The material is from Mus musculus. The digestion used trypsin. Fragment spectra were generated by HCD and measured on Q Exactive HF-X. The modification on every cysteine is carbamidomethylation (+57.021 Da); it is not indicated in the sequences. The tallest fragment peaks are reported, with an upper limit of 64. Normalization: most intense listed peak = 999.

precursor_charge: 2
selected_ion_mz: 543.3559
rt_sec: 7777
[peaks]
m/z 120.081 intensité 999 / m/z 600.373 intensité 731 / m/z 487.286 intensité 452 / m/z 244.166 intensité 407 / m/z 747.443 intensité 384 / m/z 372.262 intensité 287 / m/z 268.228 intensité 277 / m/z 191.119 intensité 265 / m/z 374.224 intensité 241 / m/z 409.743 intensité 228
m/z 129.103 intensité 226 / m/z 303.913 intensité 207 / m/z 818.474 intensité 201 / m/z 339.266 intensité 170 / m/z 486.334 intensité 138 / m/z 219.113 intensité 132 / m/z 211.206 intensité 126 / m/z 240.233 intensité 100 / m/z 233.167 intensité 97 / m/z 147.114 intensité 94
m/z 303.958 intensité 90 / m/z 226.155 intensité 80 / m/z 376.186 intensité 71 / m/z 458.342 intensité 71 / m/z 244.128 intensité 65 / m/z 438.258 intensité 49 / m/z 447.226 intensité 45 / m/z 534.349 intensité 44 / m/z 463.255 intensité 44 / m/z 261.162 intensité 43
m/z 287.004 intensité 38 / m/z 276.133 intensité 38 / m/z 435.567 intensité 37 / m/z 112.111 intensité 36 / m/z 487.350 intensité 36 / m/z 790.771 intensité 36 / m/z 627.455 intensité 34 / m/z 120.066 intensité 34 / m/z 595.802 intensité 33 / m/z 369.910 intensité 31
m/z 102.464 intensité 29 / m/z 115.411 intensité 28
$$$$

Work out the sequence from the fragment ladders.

The precursor is at m/z 543.3559, its charge is 2+, and its neutral mass is 1084.697 Da.

The y ions, taken from the C-terminus, build up from water plus a proton (19.018):
y1 147.114: +128.096 = K
y2 244.166: +97.052 = P
y3 372.262: +128.096 = K
y4 487.286: +115.024 = D
y5 600.373: +113.087 = L/I
y6 747.443: +147.070 = F
y7 818.474: +71.031 = A
Going from the last y ion to the whole peptide (MH+): 267.23 = G with the terminal +210.20

Beginning at a proton (1.007), read the b ions from the N-terminus:
b1 268.228: +267.221 = G with the terminal +210.20
b2 339.266: +71.038 = A
b3 486.334: +147.068 = F

[Myristoyl]-GAFLDKPK is the matched peptide, and its calculated mass is 1084.690 Da. The masses do not tell L from I, so that choice is not read from the ladders.

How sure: fairly confident
Annotation: 120.08 imm(F); 600.37 y5; 487.29 y4; 244.17 y2; 747.44 y6; 372.26 y3; 268.23 b1; 191.12 internal-AF-CO; 374.22 y6^2; 409.74 y7^2; 129.10 y1-H2O; 818.47 y7; 339.27 b2; 486.33 b3; 219.11 internal-AF; 240.23 a1; 233.17 internal-FL-CO; 147.11 y1; 226.16 y2-H2O; 376.19 internal-FLD; 458.34 a3; 244.13 internal-DK; 447.23 internal-AFLD; 534.35 parent-H2O^2; 261.16 internal-FL